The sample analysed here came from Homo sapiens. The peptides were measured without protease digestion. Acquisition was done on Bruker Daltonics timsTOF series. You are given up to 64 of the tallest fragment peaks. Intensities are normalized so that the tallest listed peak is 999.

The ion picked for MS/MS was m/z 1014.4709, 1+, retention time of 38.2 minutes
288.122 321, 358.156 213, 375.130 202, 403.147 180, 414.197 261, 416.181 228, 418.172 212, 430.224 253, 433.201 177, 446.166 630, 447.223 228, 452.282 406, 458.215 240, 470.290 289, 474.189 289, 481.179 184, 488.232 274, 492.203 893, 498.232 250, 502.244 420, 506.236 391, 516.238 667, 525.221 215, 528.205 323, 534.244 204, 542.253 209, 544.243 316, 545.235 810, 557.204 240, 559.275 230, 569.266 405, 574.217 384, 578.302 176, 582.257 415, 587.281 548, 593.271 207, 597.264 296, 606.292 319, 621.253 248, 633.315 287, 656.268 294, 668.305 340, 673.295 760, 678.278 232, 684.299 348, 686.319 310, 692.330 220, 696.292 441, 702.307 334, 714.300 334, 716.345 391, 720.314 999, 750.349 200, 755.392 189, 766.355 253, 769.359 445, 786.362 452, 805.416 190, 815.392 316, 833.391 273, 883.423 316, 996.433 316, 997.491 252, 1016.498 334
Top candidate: EVFGTADLY
Assignment confidence: 0.99
Not ruled out: none
Modifications: none | Matched intensity: 22% | Cleavages seen: 5 of 8 | Species: Homo sapiens
Identified fragments: b4 (433.201), b5-18 (516.238), b5 (534.244), y5 (582.257), b6-18 (587.281), b7-18 (702.307), b7 (720.314), y7 (786.362), b8-18 (815.392), b8 (833.391), parent-18 (996.433)